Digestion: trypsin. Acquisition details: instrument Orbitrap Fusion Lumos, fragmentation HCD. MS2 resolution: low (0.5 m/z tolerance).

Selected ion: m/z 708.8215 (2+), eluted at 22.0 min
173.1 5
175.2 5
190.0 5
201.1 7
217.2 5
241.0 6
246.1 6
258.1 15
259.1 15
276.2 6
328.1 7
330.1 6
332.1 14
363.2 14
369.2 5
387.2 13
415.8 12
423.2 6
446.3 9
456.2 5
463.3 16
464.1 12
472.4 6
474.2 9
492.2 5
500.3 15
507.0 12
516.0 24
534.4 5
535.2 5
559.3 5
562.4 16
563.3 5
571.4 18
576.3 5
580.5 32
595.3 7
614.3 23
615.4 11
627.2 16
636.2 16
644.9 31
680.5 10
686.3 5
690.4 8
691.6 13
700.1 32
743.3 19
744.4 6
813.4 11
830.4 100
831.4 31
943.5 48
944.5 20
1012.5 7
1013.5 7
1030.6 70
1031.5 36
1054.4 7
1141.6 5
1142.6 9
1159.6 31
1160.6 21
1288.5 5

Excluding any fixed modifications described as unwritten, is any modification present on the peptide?
No.

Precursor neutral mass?
1415.628 Da, found by subtracting 1.00728 from the m/z and multiplying the difference by 2.

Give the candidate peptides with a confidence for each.
GAEESLSENHSTR (confidence 99%)

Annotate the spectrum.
{"175.2": "y1", "276.2": "y2", "363.2": "y3", "500.3": "y4", "614.3": "y5", "743.3": "y6", "830.4": "y7", "415.8": "y7++", "943.5": "y8", "472.4": "y8++", "1030.6": "y9", "516.0": "y9++", "1159.6": "y10", "580.5": "y10++", "1288.5": "y11", "644.9": "y11++", "680.5": "y12++", "258.1": "b3", "387.2": "b4", "474.2": "b5", "1054.4": "b10", "813.4": "y7-NH3", "463.3": "y8-H2O++", "1012.5": "y9-H2O", "1013.5": "y9-NH3", "507.0": "y9-H2O++", "1142.6": "y10-NH3", "369.2": "b4-H2O", "456.2": "b5-H2O", "446.3": "a5", "559.3": "a6", "571.4": "b11++ or y10-H2O++", "700.1": "prec-H2O++", "615.4": "y5 13C", "744.4": "y6 13C", "831.4": "y7 13C", "944.5": "y8 13C", "1031.5": "y9 13C", "1160.6": "y10 13C"}

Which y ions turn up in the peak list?
y1, y2, y3, y4, y5, y6, y7, y8, y9, y10, y11 and y12.

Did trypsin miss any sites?
No, none.

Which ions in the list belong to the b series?
b3, b4, b5 and b10.